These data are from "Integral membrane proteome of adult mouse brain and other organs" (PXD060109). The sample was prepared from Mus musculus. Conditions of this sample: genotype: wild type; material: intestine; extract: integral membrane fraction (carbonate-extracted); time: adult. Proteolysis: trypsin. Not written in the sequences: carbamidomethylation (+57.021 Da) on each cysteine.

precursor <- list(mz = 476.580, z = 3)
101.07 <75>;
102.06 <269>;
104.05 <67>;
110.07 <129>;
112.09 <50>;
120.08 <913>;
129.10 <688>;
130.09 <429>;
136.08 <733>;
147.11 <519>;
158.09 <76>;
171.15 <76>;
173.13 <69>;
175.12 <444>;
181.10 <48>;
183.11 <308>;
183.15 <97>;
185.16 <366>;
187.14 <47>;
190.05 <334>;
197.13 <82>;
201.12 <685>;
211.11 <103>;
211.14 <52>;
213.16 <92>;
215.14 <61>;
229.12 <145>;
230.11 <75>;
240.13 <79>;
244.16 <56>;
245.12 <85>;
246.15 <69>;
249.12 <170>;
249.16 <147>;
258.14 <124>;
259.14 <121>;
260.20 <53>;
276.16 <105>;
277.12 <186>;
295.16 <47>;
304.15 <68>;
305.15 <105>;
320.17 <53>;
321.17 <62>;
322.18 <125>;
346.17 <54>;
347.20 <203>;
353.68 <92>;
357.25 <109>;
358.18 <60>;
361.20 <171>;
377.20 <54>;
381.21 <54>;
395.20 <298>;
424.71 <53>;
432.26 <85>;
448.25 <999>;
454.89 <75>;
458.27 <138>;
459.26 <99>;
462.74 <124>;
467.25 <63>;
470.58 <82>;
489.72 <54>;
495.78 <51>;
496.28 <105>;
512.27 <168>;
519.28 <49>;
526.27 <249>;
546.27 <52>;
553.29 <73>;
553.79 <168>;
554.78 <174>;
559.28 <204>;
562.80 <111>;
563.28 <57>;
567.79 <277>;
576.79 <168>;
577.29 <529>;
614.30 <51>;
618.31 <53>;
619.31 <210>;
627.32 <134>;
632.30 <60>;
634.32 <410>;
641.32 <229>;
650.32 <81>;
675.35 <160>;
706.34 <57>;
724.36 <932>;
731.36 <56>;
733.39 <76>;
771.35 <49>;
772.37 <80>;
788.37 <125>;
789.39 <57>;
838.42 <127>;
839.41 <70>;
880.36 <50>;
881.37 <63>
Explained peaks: [(102.06, "imm E"), (112.09, "imm R-17"), (120.08, "imm F"), (129.10, "y1-18"), (130.09, "y1-17"), (136.08, "imm Y"), (147.11, "y1"), (258.14, "y2-18"), (295.16, "b4^2+"), (320.17, "y5^2+"), (377.20, "y3"), (395.20, "b6^2+"), (470.58, "precursor-18^3+"), (526.27, "b8^2+"), (567.79, "b9-18^2+"), (576.79, "b9^2+"), (627.32, "y10-18^2+"), (632.30, "b10-18^2+"), (641.32, "b10^2+"), (772.37, "b6-17"), (839.41, "y7")]
Candidate: RRFEAEYVTEK (confidence 99%)
Modified residues: none
Matched intensity: 32%
Cleavages seen: 5 of 10
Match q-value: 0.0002
From protein: Motile sperm domain-containing protein 2 (Mospd2, Q9CWP6)
Location: 18-28
Taxon: Mus musculus